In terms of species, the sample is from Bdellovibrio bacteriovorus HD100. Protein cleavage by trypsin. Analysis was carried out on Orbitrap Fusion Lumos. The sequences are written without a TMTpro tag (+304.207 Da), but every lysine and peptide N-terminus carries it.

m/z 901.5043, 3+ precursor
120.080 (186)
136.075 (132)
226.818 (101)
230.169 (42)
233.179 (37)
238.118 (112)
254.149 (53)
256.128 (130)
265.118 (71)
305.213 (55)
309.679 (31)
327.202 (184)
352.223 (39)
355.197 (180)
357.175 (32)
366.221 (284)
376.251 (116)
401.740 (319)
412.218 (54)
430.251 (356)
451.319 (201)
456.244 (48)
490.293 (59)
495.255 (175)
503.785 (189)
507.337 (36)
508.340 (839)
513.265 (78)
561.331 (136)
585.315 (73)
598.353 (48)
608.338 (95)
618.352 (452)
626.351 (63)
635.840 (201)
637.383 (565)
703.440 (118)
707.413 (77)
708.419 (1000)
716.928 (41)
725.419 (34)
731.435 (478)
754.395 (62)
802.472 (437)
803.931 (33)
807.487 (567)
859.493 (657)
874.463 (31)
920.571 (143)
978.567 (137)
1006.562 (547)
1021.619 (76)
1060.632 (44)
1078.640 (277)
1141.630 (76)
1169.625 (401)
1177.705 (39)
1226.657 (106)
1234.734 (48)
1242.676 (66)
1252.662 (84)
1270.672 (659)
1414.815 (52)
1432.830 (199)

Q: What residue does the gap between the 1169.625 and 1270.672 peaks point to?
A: Subtraction gives 101.047, which matches the residue mass of threonine (T) (101.048).

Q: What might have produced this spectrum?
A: AGGAGIAGFYTPTGVGTLVAEGK (99%)

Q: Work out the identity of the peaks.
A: 120.080 (Imm-F), 136.075 (Imm-Y), 238.118 (int PTG-H2O), 256.128 (int PTG), 265.118 (int YT), 305.213 (cleaved tag), 355.197 (int PTGV), 357.175 (int TPTG), 376.251 (b1), 412.218 (int PTGVG), 451.319 (y1), 490.293 (b3), 508.340 (y2), 513.265 (int PTGVGT), 561.331 (b4), 618.352 (b5), 637.383 (y3), 703.440 (a6), 708.419 (y4), 731.435 (b6), 802.472 (b7), 807.487 (y5), 859.493 (b8), 920.571 (y6), 978.567 (a9), 1006.562 (b9), 1021.619 (y7), 1060.632 (y8-H2O), 1078.640 (y8), 1141.630 (a10), 1169.625 (b10), 1177.705 (y9), 1234.734 (y10), 1242.676 (a11), 1252.662 (b11-H2O), 1270.672 (b11), 1414.815 (y12-H2O), 1432.830 (y12)